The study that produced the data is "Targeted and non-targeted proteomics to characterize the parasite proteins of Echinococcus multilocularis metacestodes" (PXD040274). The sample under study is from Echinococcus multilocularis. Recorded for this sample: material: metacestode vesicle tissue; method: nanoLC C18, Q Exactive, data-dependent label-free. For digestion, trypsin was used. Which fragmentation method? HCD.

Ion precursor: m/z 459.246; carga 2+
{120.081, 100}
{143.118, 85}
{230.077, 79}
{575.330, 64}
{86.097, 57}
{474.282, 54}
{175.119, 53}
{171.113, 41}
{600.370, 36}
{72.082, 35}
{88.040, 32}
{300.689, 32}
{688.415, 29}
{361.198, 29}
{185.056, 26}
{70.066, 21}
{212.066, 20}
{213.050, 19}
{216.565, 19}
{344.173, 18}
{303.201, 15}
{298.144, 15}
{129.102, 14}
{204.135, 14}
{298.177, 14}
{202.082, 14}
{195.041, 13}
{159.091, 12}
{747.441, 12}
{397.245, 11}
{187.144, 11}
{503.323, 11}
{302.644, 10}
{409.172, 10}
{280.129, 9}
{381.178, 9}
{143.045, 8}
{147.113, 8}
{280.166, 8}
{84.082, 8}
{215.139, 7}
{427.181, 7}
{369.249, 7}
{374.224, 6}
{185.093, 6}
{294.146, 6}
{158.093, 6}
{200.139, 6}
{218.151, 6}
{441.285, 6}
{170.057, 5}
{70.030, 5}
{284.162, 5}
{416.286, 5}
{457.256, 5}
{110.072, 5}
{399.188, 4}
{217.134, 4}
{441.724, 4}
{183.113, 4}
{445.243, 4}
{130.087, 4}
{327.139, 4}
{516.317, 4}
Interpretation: DNLTLWR (confident)
Modified residues: none | Formula: C41H64N12O12 | Intensity explained: 43% | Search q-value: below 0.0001 | From protein: 14-3-3 protein epsilon (EmuJ_000231300, A0A087W1V5) | Protein positions: 230-236 | Protein's organism: Echinococcus multilocularis
Ion assignments:
  175.119 y1
  361.198 y2
  474.282 y3
  575.330 y4
  688.415 y5
  230.077 b2
  158.093 y1-NH3
  344.173 y2-NH3
  457.256 y3-NH3
  212.066 b2-H2O
  213.050 b2-NH3
  427.181 b4-NH3
  88.040 a1
  202.082 a2
  187.144 int LT-CO
  215.139 int LT
  86.097 imm(L/I)
  159.091 imm(W)